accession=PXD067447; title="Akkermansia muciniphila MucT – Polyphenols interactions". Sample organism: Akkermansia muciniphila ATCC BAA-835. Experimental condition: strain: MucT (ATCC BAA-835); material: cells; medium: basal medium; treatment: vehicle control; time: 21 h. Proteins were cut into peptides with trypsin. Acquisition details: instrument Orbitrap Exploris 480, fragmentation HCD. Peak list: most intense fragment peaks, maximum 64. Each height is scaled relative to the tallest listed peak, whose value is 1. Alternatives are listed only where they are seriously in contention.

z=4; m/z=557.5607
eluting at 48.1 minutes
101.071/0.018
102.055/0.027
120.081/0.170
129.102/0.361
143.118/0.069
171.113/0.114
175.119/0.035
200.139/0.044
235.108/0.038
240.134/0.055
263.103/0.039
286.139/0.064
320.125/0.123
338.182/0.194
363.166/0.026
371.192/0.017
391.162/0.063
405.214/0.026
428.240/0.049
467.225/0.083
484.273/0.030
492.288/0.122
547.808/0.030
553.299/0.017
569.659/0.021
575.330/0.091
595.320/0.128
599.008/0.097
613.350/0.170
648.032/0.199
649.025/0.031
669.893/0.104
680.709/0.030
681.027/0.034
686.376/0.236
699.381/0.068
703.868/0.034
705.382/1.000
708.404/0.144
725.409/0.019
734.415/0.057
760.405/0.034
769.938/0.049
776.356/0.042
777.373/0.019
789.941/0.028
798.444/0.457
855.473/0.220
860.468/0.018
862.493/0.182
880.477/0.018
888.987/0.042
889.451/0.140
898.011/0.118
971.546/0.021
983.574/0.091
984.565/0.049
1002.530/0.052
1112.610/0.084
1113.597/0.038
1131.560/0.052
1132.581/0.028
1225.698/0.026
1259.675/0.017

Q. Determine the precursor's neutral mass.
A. Result 2226.214 Da; calc: (m/z − 1.00728) × 4.

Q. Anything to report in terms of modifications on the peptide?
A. Nope.

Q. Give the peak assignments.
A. 175.119 -> y1 +R, 338.182 -> y2 +Y, 467.225 -> y3 +E, 595.320 -> y4 +K, 708.404 -> y5 +L, 855.473 -> y6 +F, 428.240 -> y6++, 983.574 -> y7 +K, 492.288 -> y7++, 1112.610 -> y8 +E, 1225.698 -> y9 +L, 613.350 -> y9++, 669.893 -> y10++ +L, 734.415 -> y11++ +E, 769.938 -> y12++ +A, 798.444 -> y13++ +G, 862.493 -> y14++ +K, 575.330 -> y14+++, 898.011 -> y15++ +A, 599.008 -> y15+++, 971.546 -> y16++ +F, 648.032 -> y16+++, 686.376 -> y17+++ +D, 705.382 -> y18+++ +G, 171.113 -> b2 +LG, 286.139 -> b3 +D, 760.405 -> b8, 1002.530 -> b10 +EL, 547.808 -> y8-H2O++, 725.409 -> y11-H2O++, 143.118 -> a2, 553.299 -> precursor-NH3++++, 200.139 -> int. AK, 235.108 -> int. DF-CO, 263.103 -> int. DF, 320.125 -> int. GDF, 371.192 -> int. GAEL, 391.162 -> int. GDFA, 405.214 -> int. EKF, 102.055 -> imm E, 120.081 -> imm F

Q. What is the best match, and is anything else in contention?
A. LGDFAKGAELLEKFLKEYR
Reliability: 99%

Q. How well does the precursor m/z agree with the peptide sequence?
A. The mass error is +4.0 ppm, as the calculated m/z is 557.5585.